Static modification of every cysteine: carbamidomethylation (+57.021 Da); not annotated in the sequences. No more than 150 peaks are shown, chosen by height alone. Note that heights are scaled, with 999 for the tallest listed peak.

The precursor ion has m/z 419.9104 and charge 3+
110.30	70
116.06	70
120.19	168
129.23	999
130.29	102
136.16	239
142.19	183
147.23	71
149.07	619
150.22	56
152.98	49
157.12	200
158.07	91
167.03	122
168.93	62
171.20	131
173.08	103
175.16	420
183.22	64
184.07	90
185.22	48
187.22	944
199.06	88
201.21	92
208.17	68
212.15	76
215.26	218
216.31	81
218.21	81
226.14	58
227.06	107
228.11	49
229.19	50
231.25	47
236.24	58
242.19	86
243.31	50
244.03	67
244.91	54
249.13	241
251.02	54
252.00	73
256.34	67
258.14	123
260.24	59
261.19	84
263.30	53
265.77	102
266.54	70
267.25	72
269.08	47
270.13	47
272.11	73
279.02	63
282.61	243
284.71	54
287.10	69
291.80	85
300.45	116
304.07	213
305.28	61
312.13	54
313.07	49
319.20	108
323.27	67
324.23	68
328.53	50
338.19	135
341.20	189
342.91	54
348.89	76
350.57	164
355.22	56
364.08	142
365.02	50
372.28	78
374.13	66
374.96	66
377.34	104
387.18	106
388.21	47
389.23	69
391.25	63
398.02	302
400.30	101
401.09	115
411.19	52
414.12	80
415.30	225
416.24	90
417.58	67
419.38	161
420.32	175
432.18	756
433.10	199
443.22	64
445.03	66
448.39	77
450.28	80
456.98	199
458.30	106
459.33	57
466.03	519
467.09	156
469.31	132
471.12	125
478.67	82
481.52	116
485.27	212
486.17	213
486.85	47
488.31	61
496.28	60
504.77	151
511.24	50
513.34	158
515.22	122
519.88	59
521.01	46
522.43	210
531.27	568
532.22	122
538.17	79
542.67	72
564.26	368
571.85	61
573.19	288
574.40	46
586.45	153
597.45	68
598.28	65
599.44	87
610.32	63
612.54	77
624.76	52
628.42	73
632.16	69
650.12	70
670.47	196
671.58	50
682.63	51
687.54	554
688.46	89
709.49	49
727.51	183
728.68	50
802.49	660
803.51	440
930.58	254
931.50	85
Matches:
1. ITLKDGVVQER [secure, 99%]
Modifications: none
Formula: C54H96N16O18
Theoretical neutral mass: 1256.7089 Da
Precursor error: +0.4 ppm
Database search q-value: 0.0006
Observed mass: 1256.709 Da
Order not fixed by the main ion series: none
Labelled peaks: y1-H2O = 157.12, y1 = 175.16, a2 = 187.22, b2 = 215.26, y2 = 304.07, y3-NH3 = 415.30, y3 = 432.18, y3 M+1 = 433.10, y8²⁺ = 466.03, y4-H2O or y9-H2O²⁺ = 513.34, y9²⁺ = 522.43, y4 = 531.27, y4 M+1 = 532.22, y10²⁺ = 573.19, b6 = 628.42, y6 = 687.54, y6 M+1 = 688.46, b7 = 727.51, b7 M+1 = 728.68, y7 = 802.49, y7 M+1 = 803.51, y8 = 930.58, y8 M+1 = 931.50

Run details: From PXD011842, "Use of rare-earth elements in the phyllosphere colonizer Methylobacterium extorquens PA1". Species: Methylorubrum extorquens PA1. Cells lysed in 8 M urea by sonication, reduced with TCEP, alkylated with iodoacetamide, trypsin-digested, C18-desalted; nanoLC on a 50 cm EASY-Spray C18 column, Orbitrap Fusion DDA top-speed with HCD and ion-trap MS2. Experimental condition: strain: PA1; material: bacterial cells. Enzyme: trypsin. Mass spectrometer: Orbitrap Fusion. Fragmentation method: HCD. The fragment scans are low resolution (about ±0.5 m/z).